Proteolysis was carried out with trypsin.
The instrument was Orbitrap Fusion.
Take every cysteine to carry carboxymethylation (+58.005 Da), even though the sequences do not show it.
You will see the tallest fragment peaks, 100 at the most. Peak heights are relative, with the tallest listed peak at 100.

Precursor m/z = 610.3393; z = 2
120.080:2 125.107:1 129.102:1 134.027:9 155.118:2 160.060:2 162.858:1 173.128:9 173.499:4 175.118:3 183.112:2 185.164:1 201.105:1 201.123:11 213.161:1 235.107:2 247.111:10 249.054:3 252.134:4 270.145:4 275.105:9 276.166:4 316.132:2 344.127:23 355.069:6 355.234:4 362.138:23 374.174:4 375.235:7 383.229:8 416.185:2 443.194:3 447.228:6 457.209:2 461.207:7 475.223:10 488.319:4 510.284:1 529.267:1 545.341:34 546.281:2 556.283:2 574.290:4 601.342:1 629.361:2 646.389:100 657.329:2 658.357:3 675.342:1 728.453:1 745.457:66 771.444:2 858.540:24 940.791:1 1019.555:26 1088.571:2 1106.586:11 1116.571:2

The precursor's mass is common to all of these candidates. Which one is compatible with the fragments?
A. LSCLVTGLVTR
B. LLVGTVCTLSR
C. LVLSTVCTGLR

The answer is A. The counts of b and y ions that match are 16 for A, 3 for B and 3 for C.

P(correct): 0.99
Fragment assignments: a_2 173.128, y_1 175.118, b_2-H2O 183.112, int(LV-CO) 185.164, b_2 201.123, int(LV) 213.161, int(CL-CO) 247.111, int(SC) 249.054, int(CL) 275.105, y_2 276.166, b_3-H2O 344.127, b_3 362.138, int(CLV) 374.174, y_3 375.235, a_4 447.228, b_4-H2O 457.209, int(SCLV) 461.207, b_4 475.223, y_4 488.319, y_9++ 510.284, y_5 545.341, b_5-H2O 556.283, b_5 574.290, y_6-NH3 629.361, y_6 646.389, b_6-H2O 657.329, b_6 675.342, y_7 745.457, y_8 858.540, y_9 1019.555, y_10-H2O 1088.571, y_10 1106.586